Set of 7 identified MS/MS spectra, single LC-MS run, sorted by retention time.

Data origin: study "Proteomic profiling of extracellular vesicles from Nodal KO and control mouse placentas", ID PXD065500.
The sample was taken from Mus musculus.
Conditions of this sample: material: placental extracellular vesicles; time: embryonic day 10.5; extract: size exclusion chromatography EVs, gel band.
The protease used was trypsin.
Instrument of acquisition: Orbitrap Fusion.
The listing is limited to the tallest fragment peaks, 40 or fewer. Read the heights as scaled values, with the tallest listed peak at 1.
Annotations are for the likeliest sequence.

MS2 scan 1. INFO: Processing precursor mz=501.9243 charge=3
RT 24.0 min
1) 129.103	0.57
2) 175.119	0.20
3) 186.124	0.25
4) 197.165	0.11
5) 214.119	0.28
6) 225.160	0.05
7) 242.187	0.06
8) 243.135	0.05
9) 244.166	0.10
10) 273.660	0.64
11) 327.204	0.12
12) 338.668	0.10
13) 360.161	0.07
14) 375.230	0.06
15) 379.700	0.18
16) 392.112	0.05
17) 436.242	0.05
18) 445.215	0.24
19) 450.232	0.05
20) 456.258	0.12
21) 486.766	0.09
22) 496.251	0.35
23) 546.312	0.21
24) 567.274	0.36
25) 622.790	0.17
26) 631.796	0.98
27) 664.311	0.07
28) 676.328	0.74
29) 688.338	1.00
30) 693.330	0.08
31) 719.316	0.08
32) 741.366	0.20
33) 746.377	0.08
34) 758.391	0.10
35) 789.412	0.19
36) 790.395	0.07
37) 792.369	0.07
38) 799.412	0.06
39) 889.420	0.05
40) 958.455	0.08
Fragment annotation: 688.338 y12^2+; 631.796 y11^2+; 273.660 y5^2+; 567.274 y10^2+; 496.251 precursor-NH3^3+; 546.312 y5; 741.366 y7-NH3; 175.119 y1; 379.700 y7^2+; 622.790 y11-H2O^2+; 758.391 y7; 486.766 y9^2+; 958.455 b8; 746.377 b6; 242.187 b2; 225.160 b2-NH3; 436.242 y8^2+; 243.135 internal-LE; 392.112 internal-EC[+58.0055]T
Putative IDs:
#1 KLEC[+58.0055]TLPDGTGRR: 0.90
Precursor neutral mass: 1502.751 Da

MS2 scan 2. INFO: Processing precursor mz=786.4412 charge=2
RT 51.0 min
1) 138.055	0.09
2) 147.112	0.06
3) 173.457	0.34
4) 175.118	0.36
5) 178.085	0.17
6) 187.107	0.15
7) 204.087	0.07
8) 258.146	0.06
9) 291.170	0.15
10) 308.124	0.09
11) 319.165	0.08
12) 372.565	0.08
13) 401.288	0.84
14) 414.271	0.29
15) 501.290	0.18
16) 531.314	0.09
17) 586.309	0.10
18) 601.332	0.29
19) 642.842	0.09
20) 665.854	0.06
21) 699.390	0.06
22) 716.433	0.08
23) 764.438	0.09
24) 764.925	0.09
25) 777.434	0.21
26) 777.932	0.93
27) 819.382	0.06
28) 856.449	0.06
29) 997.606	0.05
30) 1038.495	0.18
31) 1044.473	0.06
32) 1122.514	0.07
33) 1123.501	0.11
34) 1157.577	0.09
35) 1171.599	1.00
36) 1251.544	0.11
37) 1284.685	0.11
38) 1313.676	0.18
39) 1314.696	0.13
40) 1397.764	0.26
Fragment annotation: 1171.599 b10; 777.932 precursor-NH3^2+; 401.288 y3; 175.118 y1; 601.332 y10^2+; 1397.764 b12; 777.434 precursor-H2O^2+; 501.290 y8^2+; 1313.676 y11-NH3; 1314.696 y11-NH3 isotope; 1284.685 b11; 586.309 b10^2+; 642.842 b11^2+; 716.433 y6; 699.390 b12^2+; 856.449 b7; 258.146 internal-KE; 665.854 y11^2+
Putative IDs:
#1 LKEAEREVTDLLR: 0.99
Mass error: -0.0 ppm
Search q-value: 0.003
Protein: Laminin subunit gamma-1 (Lamc1, P02468)
Precursor neutral mass: 1570.868 Da

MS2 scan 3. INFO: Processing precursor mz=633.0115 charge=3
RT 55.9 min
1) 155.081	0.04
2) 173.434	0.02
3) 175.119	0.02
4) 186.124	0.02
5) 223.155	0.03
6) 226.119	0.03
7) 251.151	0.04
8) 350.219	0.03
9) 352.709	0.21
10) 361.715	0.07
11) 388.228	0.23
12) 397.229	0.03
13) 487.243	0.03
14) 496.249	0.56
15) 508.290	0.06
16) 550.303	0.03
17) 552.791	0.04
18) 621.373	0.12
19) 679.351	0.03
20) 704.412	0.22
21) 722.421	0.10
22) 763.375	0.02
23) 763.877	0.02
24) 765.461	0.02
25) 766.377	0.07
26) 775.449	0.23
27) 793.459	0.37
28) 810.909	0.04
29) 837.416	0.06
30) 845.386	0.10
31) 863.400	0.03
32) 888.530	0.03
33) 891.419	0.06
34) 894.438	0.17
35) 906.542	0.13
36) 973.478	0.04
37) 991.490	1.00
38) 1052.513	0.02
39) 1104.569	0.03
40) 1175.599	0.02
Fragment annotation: 991.490 y10; 496.249 y10^2+; 793.459 b8; 388.228 b8-H2O^2+; 775.449 b8-H2O; 704.412 b7-H2O; 352.709 b7-H2O^2+; 894.438 y9; 906.542 b9; 621.373 b6; 722.421 b7; 361.715 b7^2+; 766.377 y7; 837.416 y8; 508.290 b5; 251.151 b2; 552.791 y11^2+; 155.081 internal-PG; 973.478 y10-H2O; 1104.569 y11; 550.303 y5; 487.243 y10-H2O^2+; 888.530 b9-H2O; 223.155 a2; 226.119 internal-PGA; 397.229 b8^2+; 679.351 y6; 350.219 b3; 765.461 a8; 186.124 internal-GK
Putative IDs:
#1 HLVSALTALPGASESMGKK: 0.99
Mass error: -0.6 ppm
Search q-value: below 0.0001
Precursor neutral mass: 1896.013 Da

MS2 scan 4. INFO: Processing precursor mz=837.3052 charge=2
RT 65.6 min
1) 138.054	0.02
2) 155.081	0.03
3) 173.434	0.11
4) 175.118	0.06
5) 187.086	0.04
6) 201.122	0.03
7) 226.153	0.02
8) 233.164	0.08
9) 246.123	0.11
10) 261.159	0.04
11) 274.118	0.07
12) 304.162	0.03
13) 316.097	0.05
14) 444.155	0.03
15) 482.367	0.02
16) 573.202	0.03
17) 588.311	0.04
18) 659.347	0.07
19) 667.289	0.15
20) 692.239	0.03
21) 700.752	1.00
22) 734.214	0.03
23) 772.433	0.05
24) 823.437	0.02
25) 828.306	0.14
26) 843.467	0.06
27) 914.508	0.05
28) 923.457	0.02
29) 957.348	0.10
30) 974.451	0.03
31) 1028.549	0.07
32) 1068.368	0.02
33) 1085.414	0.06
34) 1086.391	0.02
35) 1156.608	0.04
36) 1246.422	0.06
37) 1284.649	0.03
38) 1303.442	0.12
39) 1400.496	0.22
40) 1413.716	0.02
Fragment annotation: 700.752 y11^2+; 1400.496 y11; 667.289 y5; 828.306 y6; 1303.442 y10; 246.123 a2; 957.348 y7; 274.118 b2; 175.118 y1; 1085.414 y8; 1246.422 y9; 316.097 internal-PGC[+58.0055]; 155.081 internal-PG; 573.202 internal-PGC[+58.0055]QE; 692.239 y11-NH3^2+; 444.155 internal-PGC[+58.0055]Q; 734.214 internal-PGC[+58.0055]QEC[+58.0055]
Putative IDs:
#1 SWPGC[+58.0055]QEC[+58.0055]PAC[+58.0055]YR: 0.90
Protein: Laminin subunit gamma-1 (Lamc1, P02468)
Precursor neutral mass: 1672.596 Da

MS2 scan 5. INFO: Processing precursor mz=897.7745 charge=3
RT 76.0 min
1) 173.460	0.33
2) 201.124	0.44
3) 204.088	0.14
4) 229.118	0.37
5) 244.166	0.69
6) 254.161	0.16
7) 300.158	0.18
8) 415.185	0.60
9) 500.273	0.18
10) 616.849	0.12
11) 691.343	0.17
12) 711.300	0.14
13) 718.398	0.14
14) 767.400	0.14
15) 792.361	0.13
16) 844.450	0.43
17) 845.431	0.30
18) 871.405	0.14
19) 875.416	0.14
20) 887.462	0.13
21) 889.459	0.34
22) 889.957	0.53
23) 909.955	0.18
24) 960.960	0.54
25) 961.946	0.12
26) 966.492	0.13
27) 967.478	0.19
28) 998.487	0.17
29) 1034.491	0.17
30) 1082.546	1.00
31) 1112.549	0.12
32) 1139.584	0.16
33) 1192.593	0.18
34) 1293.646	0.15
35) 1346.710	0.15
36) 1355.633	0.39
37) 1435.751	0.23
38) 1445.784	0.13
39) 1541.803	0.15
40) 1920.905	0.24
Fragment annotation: 244.166 y2; 415.185 b4; 960.960 y18-H2O^2+; 889.957 y16-NH3^2+ isotope; 201.124 a2; 229.118 b2; 889.459 y16-NH3^2+; 1920.905 y18-H2O; 1435.751 y13; 300.158 b3; 998.487 y19^2+; 718.398 y13^2+
Putative IDs:
#1 DLADLPAGGSETEPQGAPIDLREDPK: 0.90
Mass error: -0.7 ppm
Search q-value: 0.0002
Protein: Solute carrier family 38 member 10 (Slc38a10, Q5I012)
Precursor neutral mass: 2690.302 Da

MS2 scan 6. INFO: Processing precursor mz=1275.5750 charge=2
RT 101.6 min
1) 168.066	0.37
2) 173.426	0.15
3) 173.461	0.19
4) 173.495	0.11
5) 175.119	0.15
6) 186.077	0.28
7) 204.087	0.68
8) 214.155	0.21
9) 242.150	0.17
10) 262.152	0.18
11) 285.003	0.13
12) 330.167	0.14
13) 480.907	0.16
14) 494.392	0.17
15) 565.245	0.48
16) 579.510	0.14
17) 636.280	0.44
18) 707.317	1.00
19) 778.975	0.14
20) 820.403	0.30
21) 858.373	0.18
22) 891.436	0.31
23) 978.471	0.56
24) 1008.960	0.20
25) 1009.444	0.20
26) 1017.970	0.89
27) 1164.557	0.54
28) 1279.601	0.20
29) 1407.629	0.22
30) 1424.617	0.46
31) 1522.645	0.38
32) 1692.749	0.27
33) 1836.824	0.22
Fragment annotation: 707.317 y6; 1017.970 y19^2+; 978.471 y9; 1164.557 y10; 565.245 y4; 636.280 y5; 1522.645 y13; 891.436 y8; 820.403 y7; 1692.749 y15; 1836.824 y17; 1407.629 y12; 1279.601 y11; 1008.960 y19-H2O^2+; 1009.444 y19-NH3^2+; 858.373 b9; 175.119 y1; 330.167 internal-LTD
Putative IDs:
#1 GELTDPTGSGLDQDWSAIAATQC[+58.0055]R: 0.90
Protein: Inositol 1,4,5-trisphosphate-gated calcium channel ITPR3 (Itpr3, P70227)
Precursor neutral mass: 2549.135 Da

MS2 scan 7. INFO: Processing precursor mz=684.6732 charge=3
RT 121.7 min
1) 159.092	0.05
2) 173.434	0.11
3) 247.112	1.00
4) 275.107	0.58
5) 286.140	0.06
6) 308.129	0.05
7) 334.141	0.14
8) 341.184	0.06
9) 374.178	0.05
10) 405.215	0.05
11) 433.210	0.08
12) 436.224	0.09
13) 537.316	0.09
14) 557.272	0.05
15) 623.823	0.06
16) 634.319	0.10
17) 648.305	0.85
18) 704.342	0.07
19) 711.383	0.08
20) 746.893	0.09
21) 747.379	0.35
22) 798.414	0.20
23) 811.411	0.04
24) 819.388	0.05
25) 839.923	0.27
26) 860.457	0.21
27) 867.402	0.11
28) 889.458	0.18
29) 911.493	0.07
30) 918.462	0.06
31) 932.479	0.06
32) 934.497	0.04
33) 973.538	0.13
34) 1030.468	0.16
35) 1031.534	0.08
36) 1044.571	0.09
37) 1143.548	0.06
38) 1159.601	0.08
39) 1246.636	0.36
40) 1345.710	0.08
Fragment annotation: 247.112 a2; 648.305 y5; 275.107 b2; 1246.636 y11; 747.379 y6; 839.923 y15^2+; 860.457 y7; 889.458 y16^2+; 334.141 internal-GEF; 973.538 y8; 746.893 y13^2+; 436.224 y3; 1044.571 y9; 1159.601 y10; 433.210 internal-VGEF; 1345.710 y12; 286.140 internal-VGE; 341.184 internal-PDK; 623.823 y11^2+; 374.178 b3; 308.129 y2; 811.411 y14^2+
Putative IDs:
#1 C[+58.0055]LVGEFVSDALLVPDKC[+58.0055]K: 0.90
Protein: Amyloid-beta precursor protein (App, P12023)
Precursor neutral mass: 2050.998 Da